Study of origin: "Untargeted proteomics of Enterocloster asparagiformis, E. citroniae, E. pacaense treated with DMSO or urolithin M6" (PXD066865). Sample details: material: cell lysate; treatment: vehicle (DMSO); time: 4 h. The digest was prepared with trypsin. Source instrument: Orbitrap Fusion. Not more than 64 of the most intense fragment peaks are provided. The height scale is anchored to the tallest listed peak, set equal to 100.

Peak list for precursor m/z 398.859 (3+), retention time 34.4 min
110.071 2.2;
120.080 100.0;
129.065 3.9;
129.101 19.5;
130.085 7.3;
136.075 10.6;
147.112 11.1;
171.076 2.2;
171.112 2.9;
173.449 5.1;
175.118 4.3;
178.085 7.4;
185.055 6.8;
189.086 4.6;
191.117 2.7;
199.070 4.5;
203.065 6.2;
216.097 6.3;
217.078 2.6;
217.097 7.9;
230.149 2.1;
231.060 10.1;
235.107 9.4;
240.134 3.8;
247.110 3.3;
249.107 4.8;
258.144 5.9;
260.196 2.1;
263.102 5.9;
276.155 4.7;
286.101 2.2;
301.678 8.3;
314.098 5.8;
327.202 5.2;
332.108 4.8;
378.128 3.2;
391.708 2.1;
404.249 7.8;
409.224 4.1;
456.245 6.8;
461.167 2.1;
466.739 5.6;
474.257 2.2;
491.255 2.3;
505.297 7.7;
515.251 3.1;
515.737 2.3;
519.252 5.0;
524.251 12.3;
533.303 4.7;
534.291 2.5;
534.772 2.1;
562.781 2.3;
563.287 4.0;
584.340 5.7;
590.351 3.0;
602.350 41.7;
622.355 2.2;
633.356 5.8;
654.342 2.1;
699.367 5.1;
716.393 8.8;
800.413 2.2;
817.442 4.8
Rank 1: FDDTNPTKEK (very high)
Chemical formula: C51H79N13O20; Intensity explained: 72%; Bond coverage: 9 of 9; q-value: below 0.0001; Observed mass: 1193.555 Da
Labelled peaks:
147.112	y1
276.155	y2
404.249	y3
505.297	y4
602.350	y5
301.678	y5++
716.393	y6
817.442	y7
409.224	y7++
466.739	y8++
524.251	y9++
263.102	b2
378.128	b3
129.101	y1-H2O
130.085	y1-NH3
258.144	y2-H2O
584.340	y5-H2O
699.367	y6-NH3
800.413	y7-NH3
461.167	b4-H2O
235.107	a2
203.065	internal DD-CO
216.097	internal TN
230.149	internal TK
231.060	internal DD
314.098	internal DDT-H2O
327.202	internal PTK
332.108	internal DDT
456.245	internal PTKE
120.080	F immonium